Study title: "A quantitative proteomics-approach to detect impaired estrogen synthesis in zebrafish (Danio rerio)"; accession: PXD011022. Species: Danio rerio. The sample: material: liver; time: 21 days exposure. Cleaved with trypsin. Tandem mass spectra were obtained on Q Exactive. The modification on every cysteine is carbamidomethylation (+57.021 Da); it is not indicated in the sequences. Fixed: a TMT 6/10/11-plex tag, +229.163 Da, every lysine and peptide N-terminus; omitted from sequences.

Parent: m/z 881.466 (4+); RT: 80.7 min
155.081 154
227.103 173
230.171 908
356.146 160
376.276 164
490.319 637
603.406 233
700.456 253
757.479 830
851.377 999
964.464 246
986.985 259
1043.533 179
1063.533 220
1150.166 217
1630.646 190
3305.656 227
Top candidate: GSSTCELVFEDCKIPEENVLGPLNK [90%]
Modified residues: only the fixed ones; Calculated monoisotopic mass: 3521.8354 Da; Intensity explained: 82%; Protein: Isovaleryl-CoA dehydrogenase, mitochondrial (ivd, Q7ZTH9); Measured neutral mass: 3521.835 Da
Interpreted peaks: 155.081 int. GP | 227.103 int. PE | 230.171 cleaved tag | 356.146 int. PEE | 376.276 y1 | 490.319 y2 | 603.406 y3 | 700.456 y4 | 757.479 y5 | 851.377 b6 | 964.464 b7 | 1063.533 b8